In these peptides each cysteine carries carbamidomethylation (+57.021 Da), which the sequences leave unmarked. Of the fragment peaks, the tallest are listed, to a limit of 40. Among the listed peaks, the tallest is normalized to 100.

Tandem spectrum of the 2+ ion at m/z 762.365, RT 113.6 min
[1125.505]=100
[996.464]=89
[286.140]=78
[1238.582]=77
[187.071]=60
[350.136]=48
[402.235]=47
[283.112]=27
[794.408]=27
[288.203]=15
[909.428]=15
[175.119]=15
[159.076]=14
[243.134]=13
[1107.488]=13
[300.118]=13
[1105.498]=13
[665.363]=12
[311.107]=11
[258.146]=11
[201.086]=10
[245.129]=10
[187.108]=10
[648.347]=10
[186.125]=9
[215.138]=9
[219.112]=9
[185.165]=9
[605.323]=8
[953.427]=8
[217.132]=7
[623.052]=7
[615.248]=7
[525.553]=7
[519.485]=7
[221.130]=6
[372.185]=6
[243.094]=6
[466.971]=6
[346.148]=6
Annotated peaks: 175.119 = y1 +R | 288.203 = y2 +L | 665.363 = y5 +TFE | 794.408 = y6 +E | 909.428 = y7 +D | 996.464 = y8 +S | 1125.505 = y9 +E | 1238.582 = y10 +I | 187.071 = b2 +DA | 286.140 = b3 +V | 1107.488 = b10 | 159.076 = a2 | 258.146 = a3 | 215.138 = int(IE-CO) | 243.134 = int(IE)
Candidate peptides:
- DAVIESDETFELR, very high
Theoretical neutral mass: 1522.7151 Da; Matched intensity: 64%; Cleavages seen: 10 of 12; From protein: Cell wall surface anchor family protein (Bd1449, Q6MN16); Residues whose order the peaks leave open: D1-A2, T9-F10

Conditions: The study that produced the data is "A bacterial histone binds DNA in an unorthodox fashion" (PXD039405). Sample details: organism: Bdellovibrio bacteriovorus; material: cells; extract: whole cell extract; method: Q Exactive, HCD, 120 min gradient. Protein digestion was performed with trypsin. Frag. method: HCD.